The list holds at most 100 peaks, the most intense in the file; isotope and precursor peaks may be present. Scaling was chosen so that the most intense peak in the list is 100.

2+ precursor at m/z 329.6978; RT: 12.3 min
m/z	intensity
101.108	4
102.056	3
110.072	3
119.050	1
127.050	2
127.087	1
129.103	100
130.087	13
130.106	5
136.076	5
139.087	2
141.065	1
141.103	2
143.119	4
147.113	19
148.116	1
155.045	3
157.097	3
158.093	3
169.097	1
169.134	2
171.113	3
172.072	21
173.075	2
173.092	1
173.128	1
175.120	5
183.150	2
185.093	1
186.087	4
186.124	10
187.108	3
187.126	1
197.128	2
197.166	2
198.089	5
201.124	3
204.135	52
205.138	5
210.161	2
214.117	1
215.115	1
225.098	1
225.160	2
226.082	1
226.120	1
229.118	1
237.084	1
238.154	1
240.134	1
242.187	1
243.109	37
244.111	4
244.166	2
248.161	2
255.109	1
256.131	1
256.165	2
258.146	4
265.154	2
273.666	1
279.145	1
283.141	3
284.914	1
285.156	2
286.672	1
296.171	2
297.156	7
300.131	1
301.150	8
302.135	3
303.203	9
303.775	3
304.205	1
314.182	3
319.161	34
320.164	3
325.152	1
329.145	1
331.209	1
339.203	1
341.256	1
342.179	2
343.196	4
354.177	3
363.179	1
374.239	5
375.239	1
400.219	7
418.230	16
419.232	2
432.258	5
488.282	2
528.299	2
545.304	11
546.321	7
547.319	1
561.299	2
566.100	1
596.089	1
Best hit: IGNAVGK - 99%
Modified residues: none
Calculated monoisotopic mass: 657.3810 Da
Matched intensity: 55%
Backbone bonds with an ion: 6 of 6
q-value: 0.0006
Order not fixed by the main ion series: none
Assigned peaks: y1-H2O 129.103; y2 204.135; internal-GNA 243.109; y1 147.113; y1-NH3 130.087; y6 545.304; y2-H2O 186.124; y3 303.203; y4 374.239; y2 M+1 205.138; y1-H2O M+1 130.106; a2 143.119; imm K 101.108; internal-GNA M+1 244.111; y2-NH3 187.108; b2 171.113; b3 285.156; y5 488.282; internal-GNAV 342.179; y3 M+1 304.205; y4 M+1 375.239; y2-H2O M+1 187.126; y1 M+1 148.116

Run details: This one is from Drosophila melanogaster. Experimental condition: extract: affinity pull-down. Proteolytic enzyme: trypsin. Which instrument and fragmentation? Q Exactive and HCD.